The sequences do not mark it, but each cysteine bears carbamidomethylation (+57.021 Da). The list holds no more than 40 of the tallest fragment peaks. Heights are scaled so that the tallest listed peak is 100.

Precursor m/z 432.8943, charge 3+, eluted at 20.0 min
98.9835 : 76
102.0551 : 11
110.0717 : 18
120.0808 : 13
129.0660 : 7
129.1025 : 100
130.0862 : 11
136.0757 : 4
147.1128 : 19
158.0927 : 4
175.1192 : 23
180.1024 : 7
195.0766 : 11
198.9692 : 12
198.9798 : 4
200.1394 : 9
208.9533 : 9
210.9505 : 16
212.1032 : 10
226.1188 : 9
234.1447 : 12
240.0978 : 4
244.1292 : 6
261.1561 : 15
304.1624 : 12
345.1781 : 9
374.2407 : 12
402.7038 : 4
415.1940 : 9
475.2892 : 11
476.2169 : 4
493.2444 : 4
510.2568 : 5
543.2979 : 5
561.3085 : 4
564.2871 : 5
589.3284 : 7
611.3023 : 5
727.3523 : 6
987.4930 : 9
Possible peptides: {"AKLM(+15.99)TM(+15.99)NTLNK": 0.99}
Mods: oxidation on M4 and oxidation on M6 | Calculated monoisotopic mass: 1295.6577 Da | Backbone bonds with an ion: 7 of 10 | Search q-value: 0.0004 | Order not fixed by the main ion series: A1-K2, L3-T5
Fragment ions: y1 = 147.1128 | y2 = 261.1561 | y3 = 374.2407 | y4 = 475.2892 | y5 = 589.3284 | b2 = 200.1394 | b5 = 561.3085 | y1-H2O = 129.1025 | y1-NH3 = 130.0862 | y2-NH3 = 244.1292 | b5-H2O = 543.2979

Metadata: Taxon: Schistosoma mansoni. The sample: material: esophageal fragment; time: adult, 45 days after mouse infection. Enzyme used for proteolysis: trypsin.